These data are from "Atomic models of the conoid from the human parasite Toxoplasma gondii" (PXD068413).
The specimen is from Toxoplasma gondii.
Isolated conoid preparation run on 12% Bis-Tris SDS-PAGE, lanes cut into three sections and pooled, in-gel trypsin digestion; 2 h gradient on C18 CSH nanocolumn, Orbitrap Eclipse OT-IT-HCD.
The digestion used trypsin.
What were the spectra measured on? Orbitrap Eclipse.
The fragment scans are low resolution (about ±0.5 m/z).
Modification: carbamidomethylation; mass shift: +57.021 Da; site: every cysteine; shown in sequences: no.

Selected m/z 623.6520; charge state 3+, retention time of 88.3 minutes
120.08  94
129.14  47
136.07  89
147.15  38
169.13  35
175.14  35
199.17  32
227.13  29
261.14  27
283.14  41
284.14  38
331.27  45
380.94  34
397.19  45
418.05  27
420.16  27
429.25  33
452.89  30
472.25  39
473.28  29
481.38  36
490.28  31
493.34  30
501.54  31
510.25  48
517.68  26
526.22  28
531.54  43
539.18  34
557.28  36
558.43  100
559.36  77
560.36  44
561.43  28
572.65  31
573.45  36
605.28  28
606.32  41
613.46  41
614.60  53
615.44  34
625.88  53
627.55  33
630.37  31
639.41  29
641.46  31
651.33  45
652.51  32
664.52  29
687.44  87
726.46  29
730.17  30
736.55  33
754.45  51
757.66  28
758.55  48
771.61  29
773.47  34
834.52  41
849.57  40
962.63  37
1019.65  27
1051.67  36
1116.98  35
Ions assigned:
y1+	175.14
y4+	472.25
y5+	559.36
y6+	687.44
y7+	834.52
y7++	418.05
y10++	558.43
b6+	754.45
a2+	283.14
a6+	726.46
b4-H2O+ or y9++	510.25
imm. F	120.08
imm. Y	136.07
Match: FYCGLLPALM(ox)QSPLSR (99%)
Formula: C84H133N21O23S2 | Precursor error: +0.9 ppm | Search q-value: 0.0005 | Organism: Toxoplasma gondii | Observed mass: 1867.934 Da | Stretches of unproven order: F1-L6, P7-L9, P13-S15